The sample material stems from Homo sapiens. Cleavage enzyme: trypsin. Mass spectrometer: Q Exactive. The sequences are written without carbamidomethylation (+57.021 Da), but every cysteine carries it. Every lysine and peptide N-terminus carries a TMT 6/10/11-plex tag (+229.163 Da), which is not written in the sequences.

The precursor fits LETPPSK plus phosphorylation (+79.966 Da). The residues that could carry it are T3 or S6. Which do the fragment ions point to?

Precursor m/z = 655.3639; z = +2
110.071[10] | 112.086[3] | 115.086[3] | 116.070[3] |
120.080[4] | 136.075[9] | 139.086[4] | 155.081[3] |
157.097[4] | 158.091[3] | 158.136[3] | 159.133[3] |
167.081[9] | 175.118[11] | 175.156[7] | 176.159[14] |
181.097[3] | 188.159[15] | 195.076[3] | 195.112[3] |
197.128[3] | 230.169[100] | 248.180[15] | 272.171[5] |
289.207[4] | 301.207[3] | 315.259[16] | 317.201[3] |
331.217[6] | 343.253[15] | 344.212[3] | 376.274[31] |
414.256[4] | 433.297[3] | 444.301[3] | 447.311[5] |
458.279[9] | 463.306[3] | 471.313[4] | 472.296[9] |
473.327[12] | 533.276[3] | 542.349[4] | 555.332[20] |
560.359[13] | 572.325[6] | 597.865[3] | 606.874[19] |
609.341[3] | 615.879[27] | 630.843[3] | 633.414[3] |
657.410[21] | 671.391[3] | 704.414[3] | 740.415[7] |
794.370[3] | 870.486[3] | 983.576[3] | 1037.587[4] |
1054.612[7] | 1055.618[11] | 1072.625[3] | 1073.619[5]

Supporting ion data: y2 at 463.306, y3 at 560.359 and y4 at 657.410. Fit: T3, not S6. The site is T3, and the peptide is written LET(+79.97)PPSK.

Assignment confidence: 99%
Peak annotations: y1 (376.274), y2 (463.306), y3 (560.359), y4 (657.410), b1 (343.253), b2 (472.296), y3-H2O (542.349), b3-H3PO4 (555.332), a1 (315.259), a2 (444.301), whole tag (230.169)